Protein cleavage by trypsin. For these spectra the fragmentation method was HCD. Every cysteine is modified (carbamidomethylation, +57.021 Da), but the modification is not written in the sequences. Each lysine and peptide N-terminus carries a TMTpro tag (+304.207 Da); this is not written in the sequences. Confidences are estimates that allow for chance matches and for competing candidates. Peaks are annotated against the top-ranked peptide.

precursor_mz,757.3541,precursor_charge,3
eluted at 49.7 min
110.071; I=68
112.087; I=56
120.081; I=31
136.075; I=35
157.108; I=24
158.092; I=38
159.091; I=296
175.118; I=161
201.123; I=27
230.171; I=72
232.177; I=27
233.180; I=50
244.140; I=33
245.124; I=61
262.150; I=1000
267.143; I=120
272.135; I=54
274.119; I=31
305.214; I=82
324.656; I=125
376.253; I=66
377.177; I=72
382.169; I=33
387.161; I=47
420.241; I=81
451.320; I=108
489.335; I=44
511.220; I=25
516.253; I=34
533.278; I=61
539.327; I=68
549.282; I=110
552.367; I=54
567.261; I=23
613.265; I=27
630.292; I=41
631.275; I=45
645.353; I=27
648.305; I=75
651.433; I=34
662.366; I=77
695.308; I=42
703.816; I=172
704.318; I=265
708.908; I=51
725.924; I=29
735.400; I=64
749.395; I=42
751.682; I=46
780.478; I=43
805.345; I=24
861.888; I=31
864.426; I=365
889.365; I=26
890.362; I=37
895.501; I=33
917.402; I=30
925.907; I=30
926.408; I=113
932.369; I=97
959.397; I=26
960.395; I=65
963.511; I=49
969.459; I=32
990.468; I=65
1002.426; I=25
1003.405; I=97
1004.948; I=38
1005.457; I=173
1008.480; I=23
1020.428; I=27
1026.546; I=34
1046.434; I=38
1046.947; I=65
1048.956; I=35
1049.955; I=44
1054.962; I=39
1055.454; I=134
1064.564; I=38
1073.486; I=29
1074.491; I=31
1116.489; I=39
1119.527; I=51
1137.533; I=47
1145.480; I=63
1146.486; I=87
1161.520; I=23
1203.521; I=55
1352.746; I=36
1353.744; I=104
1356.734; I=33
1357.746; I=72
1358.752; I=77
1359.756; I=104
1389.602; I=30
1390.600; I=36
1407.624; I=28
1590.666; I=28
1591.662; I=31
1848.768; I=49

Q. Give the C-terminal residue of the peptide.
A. Arginine, R.

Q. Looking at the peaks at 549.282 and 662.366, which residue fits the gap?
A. The step is 113.084; leucine or isoleucine (L/I) has residue mass 113.084 and matches it.

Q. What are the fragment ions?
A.
- 112.087: immonium R-NH3
- 157.108: y1-H2O
- 158.092: y1-NH3
- 159.091: immonium W
- 175.118: y1
- 201.123: LS internal
- 244.140: y2-H2O
- 245.124: y2-NH3
- 262.150: y2
- 267.143: y4++
- 272.135: DR internal
- 274.119: WS internal
- 305.214: cleaved tag
- 324.656: y5++
- 377.177: y3
- 382.169: y6++
- 387.161: DDR internal
- 420.241: b1
- 516.253: y4-NH3
- 533.278: y4
- 549.282: b2
- 567.261: y10++
- 630.292: y5-H2O
- 631.275: y5-NH3
- 648.305: y5
- 662.366: b3
- 695.308: y12-NH3++
- 703.816: y12++
- 704.318: y12++ isotope
- 749.395: b4
- 751.682: prec-NH3+++
- 864.426: b5
- 917.402: y16-NH3++
- 925.907: y16++
- 932.369: y8-NH3
- 1002.426: y9-H2O
- 1003.405: y9-NH3
- 1004.948: b15++
- 1020.428: y9
- 1116.489: y10-NH3
- 1119.527: b7-H2O
- 1137.533: b7
- 1203.521: y11-NH3
- 1389.602: y12-NH3
- 1390.600: y12-NH3 isotope
- 1590.666: y14-H2O
- 1591.662: y14-NH3

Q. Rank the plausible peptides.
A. DELSDWSLAGEDDRDSR - secure, 99%

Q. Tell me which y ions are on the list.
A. y1, y2, y3, y4, y5, y6, y9, y10, y12 and y16.

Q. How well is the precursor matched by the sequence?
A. m/z calculated: 757.3546. Resulting error: -0.6 ppm.